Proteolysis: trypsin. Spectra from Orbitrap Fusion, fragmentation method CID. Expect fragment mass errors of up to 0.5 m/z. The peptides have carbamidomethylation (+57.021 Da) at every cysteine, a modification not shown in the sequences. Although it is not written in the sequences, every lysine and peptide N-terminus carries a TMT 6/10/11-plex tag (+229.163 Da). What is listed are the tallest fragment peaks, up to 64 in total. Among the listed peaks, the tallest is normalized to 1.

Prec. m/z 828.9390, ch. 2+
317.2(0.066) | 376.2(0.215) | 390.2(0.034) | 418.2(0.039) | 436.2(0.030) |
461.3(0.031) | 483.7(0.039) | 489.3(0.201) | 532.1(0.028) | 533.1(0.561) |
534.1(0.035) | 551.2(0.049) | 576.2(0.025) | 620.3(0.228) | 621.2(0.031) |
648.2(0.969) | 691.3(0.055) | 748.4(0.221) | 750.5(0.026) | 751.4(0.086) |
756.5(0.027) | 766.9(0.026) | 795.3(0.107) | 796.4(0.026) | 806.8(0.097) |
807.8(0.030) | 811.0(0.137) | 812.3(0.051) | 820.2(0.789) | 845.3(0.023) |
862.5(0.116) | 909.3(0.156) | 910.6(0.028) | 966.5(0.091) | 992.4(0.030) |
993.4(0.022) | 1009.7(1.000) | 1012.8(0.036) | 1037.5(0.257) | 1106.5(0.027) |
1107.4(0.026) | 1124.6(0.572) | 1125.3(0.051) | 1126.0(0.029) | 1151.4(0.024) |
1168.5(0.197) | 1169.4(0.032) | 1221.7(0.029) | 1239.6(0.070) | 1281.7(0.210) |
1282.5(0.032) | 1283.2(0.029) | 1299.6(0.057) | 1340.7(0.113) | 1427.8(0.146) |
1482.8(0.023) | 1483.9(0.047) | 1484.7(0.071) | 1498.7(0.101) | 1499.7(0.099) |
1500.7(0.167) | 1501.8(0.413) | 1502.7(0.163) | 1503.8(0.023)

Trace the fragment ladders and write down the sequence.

The precursor ion (m/z 828.9390, charge 2+) has a neutral mass of 1655.863 Da.

y series (read from the C-terminus; start 19.018, water plus a proton):
y1 376.2: +357.2 = K(+229.16)
y2 489.3: +113.1 = L/I
y4 691.3: +202.0 = a gap that may be A + M, or D + S, or T + T (this step gives no order)
y5 748.4: +57.1 = G
y6 862.5: +114.1 = N
y7 1009.7: +147.2 = F
y8 1124.6: +114.9 = D
y9 1239.6: +115.0 = D
y10 1340.7: +101.1 = T
Gap between the last y ion and the whole peptide (MH+): 316.2 = S with the terminal +229.16

b fragments, read from the N-terminus, starting with one proton (1.007):
b1 317.2: +316.2 = S with the terminal +229.16
b2 418.2: +101.0 = T
b3 533.1: +114.9 = D
b4 648.2: +115.1 = D
b5 795.3: +147.1 = F
b6 909.3: +114.0 = N
b7 966.5: +57.2 = G
b8 1037.5: +71.0 = A
b9 1168.5: +131.0 = M
b10 1281.7: +113.2 = L/I
From the last b ion to the whole peptide (MH+ - H2O): 357.2 = K(+229.16)

Peptide match STDDFNGAMLK; calc. mass 1655.859 Da. The mass differences alone cannot distinguish L from I.

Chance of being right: 0.99
Identified fragments: 317.2 (b1); 376.2 (y1); 390.2 (a2); 418.2 (b2); 489.3 (y2); 533.1 (b3); 534.1 (b3 isotope); 620.3 (y3 or a4); 648.2 (b4); 691.3 (y4); 748.4 (y5); 795.3 (b5); 796.4 (b5 isotope); 820.2 (prec-H2O^2); 845.3 (y6-NH3); 862.5 (y6); 909.3 (b6); 966.5 (b7); 992.4 (y7-NH3); 993.4 (y7-NH3 isotope); 1009.7 (y7); 1037.5 (b8); 1106.5 (y8-H2O); 1124.6 (y8); 1151.4 (b9-NH3); 1168.5 (b9); 1169.4 (b9 isotope); 1239.6 (y9); 1281.7 (b10); 1282.5 (b10 isotope); 1340.7 (y10)